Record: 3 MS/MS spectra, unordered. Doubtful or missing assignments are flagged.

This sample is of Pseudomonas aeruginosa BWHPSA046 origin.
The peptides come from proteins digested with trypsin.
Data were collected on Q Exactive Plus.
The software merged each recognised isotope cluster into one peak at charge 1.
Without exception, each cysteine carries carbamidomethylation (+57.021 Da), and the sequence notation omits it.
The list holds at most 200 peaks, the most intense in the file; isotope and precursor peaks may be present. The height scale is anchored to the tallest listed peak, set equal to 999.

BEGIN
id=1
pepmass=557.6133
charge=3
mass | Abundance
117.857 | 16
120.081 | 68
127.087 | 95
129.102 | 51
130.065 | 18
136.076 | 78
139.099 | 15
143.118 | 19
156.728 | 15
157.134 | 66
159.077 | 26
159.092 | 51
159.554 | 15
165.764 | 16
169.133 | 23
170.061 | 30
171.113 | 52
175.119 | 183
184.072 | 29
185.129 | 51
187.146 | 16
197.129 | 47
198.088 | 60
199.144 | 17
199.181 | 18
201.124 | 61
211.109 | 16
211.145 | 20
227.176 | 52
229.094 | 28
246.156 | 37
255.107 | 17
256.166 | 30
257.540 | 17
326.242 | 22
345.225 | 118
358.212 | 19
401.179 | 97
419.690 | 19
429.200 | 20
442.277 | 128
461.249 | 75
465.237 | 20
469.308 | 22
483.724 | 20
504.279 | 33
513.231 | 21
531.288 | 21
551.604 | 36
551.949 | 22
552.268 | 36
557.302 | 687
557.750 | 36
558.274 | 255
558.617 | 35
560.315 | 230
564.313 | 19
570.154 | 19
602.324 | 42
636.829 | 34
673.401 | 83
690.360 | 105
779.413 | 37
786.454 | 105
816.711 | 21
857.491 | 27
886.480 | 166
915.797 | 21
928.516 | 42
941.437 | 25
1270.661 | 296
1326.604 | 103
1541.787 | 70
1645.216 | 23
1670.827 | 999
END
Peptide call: ERDPERELWDGLR
Est. probability: 75%
Observed mass: 1669.818 Da
Annotated peaks: 175.119 is y1 | 345.225 is y3 | 1270.661 is y10 | 1541.787 is y12 | 401.179 is b3 | 1326.604 is b10 | 551.604 is precursor-H2O³⁺ | 1670.827 is precursor | 159.092 is imm(W)

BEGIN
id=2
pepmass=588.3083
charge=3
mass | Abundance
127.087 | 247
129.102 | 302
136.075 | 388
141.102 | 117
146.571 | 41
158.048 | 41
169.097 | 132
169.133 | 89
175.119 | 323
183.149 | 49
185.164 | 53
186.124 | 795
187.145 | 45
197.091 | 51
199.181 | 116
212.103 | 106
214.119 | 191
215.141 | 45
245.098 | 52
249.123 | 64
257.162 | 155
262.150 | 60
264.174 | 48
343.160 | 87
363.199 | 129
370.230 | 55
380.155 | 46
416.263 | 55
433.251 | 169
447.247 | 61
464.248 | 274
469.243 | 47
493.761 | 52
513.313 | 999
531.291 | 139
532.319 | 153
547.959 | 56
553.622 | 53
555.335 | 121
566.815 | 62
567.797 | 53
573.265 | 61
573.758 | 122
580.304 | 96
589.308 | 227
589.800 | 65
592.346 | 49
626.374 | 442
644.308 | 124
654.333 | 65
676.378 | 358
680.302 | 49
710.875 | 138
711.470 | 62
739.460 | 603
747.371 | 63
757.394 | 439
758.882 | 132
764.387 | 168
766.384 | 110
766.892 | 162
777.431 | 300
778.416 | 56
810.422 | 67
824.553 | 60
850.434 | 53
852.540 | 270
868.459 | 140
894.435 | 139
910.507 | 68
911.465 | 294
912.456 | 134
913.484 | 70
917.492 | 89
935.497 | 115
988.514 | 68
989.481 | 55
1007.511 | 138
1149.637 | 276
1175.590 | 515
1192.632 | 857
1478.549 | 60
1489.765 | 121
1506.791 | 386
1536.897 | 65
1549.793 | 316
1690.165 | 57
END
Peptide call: M[Oxidation]PLGSAALAGTTYPIQR
Est. probability: 99%
Chemical formula: C77H127N21O24S
Bond coverage: 10 of 16
Observed mass: 1761.903 Da
Annotated peaks: 175.119 is y1 | 416.263 is y3 | 513.313 is y4 | 257.162 is y4²⁺ | 676.378 is y5 | 777.431 is y6 | 935.497 is y8 | 245.098 is b2 | 573.265 is b6 | 644.308 is b7 | 757.394 is b8 | 917.492 is y8-H2O | 988.514 is y9-H2O | 810.422 is b9-H2O | 136.075 is imm(Y)

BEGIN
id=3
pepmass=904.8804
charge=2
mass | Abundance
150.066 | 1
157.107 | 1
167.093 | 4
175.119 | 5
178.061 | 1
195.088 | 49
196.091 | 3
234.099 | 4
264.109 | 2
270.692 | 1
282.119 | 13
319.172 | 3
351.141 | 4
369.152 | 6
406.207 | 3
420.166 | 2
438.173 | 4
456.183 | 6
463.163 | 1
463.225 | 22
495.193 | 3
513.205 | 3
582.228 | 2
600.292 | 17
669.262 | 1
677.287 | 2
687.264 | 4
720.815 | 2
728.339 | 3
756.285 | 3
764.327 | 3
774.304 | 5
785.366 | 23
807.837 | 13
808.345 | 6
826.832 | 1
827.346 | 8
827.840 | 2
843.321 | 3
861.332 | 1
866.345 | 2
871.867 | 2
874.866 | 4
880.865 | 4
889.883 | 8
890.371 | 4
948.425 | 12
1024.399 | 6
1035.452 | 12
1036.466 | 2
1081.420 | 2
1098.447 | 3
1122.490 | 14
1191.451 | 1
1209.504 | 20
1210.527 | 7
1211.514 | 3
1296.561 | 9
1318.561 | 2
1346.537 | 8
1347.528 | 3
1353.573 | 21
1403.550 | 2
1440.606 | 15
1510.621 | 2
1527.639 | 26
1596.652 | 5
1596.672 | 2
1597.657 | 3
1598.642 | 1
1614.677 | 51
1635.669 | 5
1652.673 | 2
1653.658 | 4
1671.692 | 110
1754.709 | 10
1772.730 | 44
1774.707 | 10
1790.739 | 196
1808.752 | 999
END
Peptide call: HGSSSGSSSSYGQHGSGSR
Est. probability: 99%
Chemical formula: C69H105N27O31
Bond coverage: 15 of 18
Observed mass: 1807.746 Da
Annotated peaks: 175.119 is y1 | 319.172 is y3 | 406.207 is y4 | 463.225 is y5 | 728.339 is y7 | 785.366 is y8 | 948.425 is y9 | 1035.452 is y10 | 1122.490 is y11 | 1296.561 is y13 | 1353.573 is y14 | 677.287 is y14²⁺ | 1440.606 is y15 | 1527.639 is y16 | 764.327 is y16²⁺ | 1614.677 is y17 | 807.837 is y17²⁺ | 1671.692 is y18 | 195.088 is b2 | 282.119 is b3 | 369.152 is b4 | 456.183 is b5 | 513.205 is b6 | 687.264 is b8 | 774.304 is b9 | 861.332 is b10 | 1024.399 is b11 | 1081.420 is b12 | 1346.537 is b14 | 1403.550 is b15 | 157.107 is y1-H2O | 1510.621 is y16-NH3 | 1596.652 is y17-H2O | 827.346 is y18-H2O²⁺ | 264.109 is b3-H2O | 351.141 is b4-H2O | 438.173 is b5-H2O | 495.193 is b6-H2O | 582.228 is b7-H2O | 669.262 is b8-H2O | 756.285 is b9-H2O | 843.321 is b10-H2O | 1191.451 is b13-H2O | 167.093 is a2 | 1808.752 is precursor | 196.091 is b2+i | 808.345 is y17²⁺+i | 827.840 is y18-H2O²⁺+i | 1597.657 is y17-H2O+i